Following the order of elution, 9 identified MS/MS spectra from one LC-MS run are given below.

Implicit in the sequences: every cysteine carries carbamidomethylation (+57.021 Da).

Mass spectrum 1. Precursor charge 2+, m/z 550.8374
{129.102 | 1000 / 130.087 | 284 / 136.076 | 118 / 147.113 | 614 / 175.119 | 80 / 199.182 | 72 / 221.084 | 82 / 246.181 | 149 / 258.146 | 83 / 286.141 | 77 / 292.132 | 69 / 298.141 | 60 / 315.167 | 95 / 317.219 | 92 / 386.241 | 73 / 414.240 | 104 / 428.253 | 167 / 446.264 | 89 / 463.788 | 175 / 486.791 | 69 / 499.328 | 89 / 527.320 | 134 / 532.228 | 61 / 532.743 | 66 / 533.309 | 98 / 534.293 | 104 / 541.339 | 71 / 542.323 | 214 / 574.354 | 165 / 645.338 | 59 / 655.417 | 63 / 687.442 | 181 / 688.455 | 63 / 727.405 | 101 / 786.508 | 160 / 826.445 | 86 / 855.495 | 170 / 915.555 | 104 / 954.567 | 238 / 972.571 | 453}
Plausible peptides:
#1 KGEVIKEAVK	firm, 99%
Annotation: 147.113 y1; 246.181 y2; 317.219 y3; 446.264 y4; 574.354 y5; 687.442 y6; 786.508 y7; 915.555 y8; 972.571 y9; 486.791 y9(2+); 315.167 b3; 414.240 b4; 527.320 b5; 655.417 b6; 855.495 b8; 428.253 b8(2+); 954.567 b9; 129.102 y1-H2O; 130.087 y1-NH3; 298.141 b3-NH3; 386.241 a4; 499.328 a5; 542.323 parent-NH3(2+); 258.146 int. KE; 286.141 int. GEV

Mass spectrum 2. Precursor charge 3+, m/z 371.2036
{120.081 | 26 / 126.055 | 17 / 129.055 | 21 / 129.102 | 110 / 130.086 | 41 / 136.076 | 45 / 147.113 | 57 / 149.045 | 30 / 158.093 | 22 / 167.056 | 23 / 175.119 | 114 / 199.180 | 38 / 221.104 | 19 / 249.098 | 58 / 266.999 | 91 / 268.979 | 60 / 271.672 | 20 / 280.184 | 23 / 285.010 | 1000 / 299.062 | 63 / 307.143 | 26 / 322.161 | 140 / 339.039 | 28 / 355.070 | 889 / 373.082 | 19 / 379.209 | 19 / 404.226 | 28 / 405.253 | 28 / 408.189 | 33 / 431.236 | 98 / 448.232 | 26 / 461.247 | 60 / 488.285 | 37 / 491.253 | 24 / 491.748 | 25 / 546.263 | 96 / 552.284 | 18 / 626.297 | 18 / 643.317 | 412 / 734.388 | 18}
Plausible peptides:
#1 KLYM[Oxidation]VGQTR	good, 90%
Annotation: 175.119 y1; 404.226 y3; 461.247 y4; 405.253 b3; 552.284 b4; 158.093 y1-NH3; 488.285 b4-CH4SO; 136.076 imm. Y

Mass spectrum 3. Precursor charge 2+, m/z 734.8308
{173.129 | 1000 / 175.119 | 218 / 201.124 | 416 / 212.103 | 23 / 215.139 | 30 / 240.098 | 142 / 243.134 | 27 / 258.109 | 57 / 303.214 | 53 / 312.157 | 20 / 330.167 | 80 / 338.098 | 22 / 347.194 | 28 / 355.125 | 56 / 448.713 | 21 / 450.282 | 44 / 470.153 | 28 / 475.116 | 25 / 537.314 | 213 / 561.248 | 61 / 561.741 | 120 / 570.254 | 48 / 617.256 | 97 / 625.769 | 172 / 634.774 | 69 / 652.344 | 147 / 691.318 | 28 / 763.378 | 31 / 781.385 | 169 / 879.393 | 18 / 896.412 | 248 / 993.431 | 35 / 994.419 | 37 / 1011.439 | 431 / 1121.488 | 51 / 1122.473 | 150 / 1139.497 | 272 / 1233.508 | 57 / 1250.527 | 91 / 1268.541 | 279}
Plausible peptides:
#1 SLEQDDEDSFKR	firm, 99%
Annotation: 175.119 y1; 303.214 y2; 450.282 y3; 537.314 y4; 652.344 y5; 781.385 y6; 896.412 y7; 448.713 y7(2+); 1011.439 y8; 1139.497 y9; 570.254 y9(2+); 1268.541 y10; 634.774 y10(2+); 691.318 y11(2+); 201.124 b2; 330.167 b3; 763.378 y6-H2O; 879.393 y7-NH3; 993.431 y8-H2O; 994.419 y8-NH3; 1121.488 y9-H2O; 1122.473 y9-NH3; 561.248 y9-H2O(2+); 561.741 y9-NH3(2+); 1250.527 y10-H2O; 625.769 y10-H2O(2+); 312.157 b3-H2O; 173.129 a2; 215.139 int. LE-CO; 240.098 int. EQ-H2O; 243.134 int. LE; 258.109 int. EQ

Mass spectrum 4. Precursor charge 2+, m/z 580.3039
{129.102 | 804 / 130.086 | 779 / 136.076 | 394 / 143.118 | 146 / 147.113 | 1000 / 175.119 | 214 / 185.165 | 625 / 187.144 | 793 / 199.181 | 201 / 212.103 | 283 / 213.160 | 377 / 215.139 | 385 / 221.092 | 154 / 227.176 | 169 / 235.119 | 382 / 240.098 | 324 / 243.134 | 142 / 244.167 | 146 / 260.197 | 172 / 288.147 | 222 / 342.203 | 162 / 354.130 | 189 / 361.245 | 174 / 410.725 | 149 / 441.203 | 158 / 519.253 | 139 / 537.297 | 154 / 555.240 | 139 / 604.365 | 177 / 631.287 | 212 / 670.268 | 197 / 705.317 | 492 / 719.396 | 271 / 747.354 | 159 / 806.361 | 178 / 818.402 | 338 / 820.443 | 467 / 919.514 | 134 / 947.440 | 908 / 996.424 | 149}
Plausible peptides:
#1 VIEIGESEQR	firm, 99%
Annotation: 175.119 y1; 519.253 y4; 705.317 y6; 818.402 y7; 947.440 y8; 213.160 b2; 342.203 b3; 185.165 a2

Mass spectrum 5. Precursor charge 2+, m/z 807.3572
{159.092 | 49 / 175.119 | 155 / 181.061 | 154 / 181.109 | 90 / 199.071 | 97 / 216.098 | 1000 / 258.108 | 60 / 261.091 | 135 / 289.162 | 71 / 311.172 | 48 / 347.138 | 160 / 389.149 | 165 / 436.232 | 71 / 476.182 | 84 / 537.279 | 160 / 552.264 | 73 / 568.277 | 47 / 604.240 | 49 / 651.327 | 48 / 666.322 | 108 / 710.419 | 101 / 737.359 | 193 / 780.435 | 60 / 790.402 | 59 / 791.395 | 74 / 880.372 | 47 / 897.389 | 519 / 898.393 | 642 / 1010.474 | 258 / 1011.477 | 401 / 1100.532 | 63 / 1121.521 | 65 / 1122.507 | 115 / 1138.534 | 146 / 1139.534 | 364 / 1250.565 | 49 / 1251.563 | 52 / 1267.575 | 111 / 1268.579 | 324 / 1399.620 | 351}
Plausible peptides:
#1 SQMEQICAETFNR	firm, 99%
Annotation: 175.119 y1; 289.162 y2; 436.232 y3; 537.279 y4; 666.322 y5; 737.359 y6; 897.389 y7; 1010.474 y8; 1138.534 y9; 1267.575 y10; 216.098 b2; 347.138 b3; 476.182 b4; 604.240 b5; 880.372 y7-NH3; 199.071 b2-NH3; 258.108 int. EQ; 261.091 int. ME; 389.149 int. QME

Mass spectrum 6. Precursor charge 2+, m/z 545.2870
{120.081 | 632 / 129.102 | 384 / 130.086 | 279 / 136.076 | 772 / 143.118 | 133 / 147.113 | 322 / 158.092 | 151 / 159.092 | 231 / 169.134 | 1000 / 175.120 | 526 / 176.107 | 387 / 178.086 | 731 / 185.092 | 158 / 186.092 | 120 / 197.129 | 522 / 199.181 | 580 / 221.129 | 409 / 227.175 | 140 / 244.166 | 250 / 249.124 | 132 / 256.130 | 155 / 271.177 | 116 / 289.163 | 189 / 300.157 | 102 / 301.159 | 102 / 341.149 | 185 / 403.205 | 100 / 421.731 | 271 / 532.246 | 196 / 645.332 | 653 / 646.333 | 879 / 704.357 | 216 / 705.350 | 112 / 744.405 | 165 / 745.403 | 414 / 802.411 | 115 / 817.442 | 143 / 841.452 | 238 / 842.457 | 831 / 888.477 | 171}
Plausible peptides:
#1 FTPVLENNR	firm, 99%
Annotation: 175.120 y1; 289.163 y2; 403.205 y3; 532.246 y4; 645.332 y5; 744.405 y6; 841.452 y7; 249.124 b2; 158.092 y1-NH3; 221.129 a2; 120.081 imm. F

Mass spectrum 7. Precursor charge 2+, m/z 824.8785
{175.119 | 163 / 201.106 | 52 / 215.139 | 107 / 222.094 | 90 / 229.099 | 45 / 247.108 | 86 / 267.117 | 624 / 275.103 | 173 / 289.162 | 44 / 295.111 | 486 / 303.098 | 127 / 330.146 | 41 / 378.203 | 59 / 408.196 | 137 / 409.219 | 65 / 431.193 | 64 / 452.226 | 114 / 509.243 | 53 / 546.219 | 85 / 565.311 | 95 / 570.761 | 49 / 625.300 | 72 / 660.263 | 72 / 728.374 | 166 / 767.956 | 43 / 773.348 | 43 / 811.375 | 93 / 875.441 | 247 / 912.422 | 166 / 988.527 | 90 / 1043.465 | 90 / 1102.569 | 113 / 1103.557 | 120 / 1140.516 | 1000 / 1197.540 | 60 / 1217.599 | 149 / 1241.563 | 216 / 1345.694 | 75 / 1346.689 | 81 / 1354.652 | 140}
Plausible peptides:
#1 MYLTPMTWSEAYR	firm, 99%
Annotation: 175.119 y1; 409.219 y3; 625.300 y5; 811.375 y6; 912.422 y7; 1043.465 y8; 1140.516 y9; 570.761 y9(2+); 1241.563 y10; 1354.652 y11; 295.111 b2; 408.196 b3; 509.243 b4; 267.117 a2; 201.106 int. PM-CO; 215.139 int. LT; 229.099 int. PM; 330.146 int. TPM; 378.203 int. YLT

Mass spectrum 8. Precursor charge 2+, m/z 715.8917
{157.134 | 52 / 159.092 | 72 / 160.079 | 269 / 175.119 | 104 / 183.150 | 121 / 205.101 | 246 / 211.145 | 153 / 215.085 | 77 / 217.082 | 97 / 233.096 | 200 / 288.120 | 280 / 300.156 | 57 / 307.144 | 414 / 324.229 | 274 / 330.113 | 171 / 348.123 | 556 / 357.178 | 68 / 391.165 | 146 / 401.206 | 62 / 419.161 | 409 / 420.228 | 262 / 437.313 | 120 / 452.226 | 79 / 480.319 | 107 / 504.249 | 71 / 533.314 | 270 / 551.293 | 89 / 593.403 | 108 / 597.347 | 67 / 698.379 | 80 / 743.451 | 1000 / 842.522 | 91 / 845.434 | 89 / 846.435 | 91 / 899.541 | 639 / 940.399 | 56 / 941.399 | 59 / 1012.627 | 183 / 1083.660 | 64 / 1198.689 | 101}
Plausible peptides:
#1 MTDAIGVPILLCK	firm, 99%
Annotation: 307.144 y2; 420.228 y3; 533.314 y4; 743.451 y6; 842.522 y7; 899.541 y8; 1012.627 y9; 1083.660 y10; 1198.689 y11; 233.096 b2; 348.123 b3; 419.161 b4; 215.085 b2-H2O; 330.113 b3-H2O; 205.101 a2; 391.165 a4; 183.150 int. PI-CO; 211.145 int. PI; 217.082 int. TD; 288.120 int. TDA; 300.156 int. DAI; 324.229 int. PIL; 357.178 int. DAIG; 401.206 int. TDAI; 437.313 int. PILL; 597.347 int. PILLC

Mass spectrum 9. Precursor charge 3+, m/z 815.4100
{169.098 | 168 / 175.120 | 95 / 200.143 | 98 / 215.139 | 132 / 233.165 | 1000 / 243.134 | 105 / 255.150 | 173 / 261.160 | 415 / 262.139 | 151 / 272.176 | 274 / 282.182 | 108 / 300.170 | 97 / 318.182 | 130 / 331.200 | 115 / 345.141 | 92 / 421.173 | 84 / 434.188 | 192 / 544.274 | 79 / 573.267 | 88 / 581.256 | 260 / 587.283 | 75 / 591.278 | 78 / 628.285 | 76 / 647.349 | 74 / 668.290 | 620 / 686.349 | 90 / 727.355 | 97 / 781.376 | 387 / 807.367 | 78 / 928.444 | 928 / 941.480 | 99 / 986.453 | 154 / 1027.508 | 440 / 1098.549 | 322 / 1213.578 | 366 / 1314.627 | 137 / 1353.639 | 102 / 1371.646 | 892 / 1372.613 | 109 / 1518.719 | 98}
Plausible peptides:
#1 WLPALFDLSQSTVCVVCHPSK	good, 90%
Annotation: 331.200 y3; 628.285 y5; 727.355 y6; 986.453 y8; 300.170 b2; 272.176 a2
Another precursor seems to contribute: LFGTDAVFLSFGDDK, charge 2, m/z 816.40; its peaks: 261.160 b2; 262.139 y2; 318.182 b3; 434.188 y4; 581.256 y5; 668.290 y6; 781.376 y7; 928.444 y8; 1027.508 y9; 1098.549 y10; 1213.578 y11; 1314.627 y12; 1371.646 y13; 1518.719 y14

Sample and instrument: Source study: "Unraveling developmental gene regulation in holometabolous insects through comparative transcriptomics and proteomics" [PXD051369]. organism=Bombyx mori. Recorded for this sample: material: whole animal; time: egg, freshly laid (white); stage: egg. Digestion was done with trypsin. Fragment spectra were generated by HCD and measured on Orbitrap Exploris 480.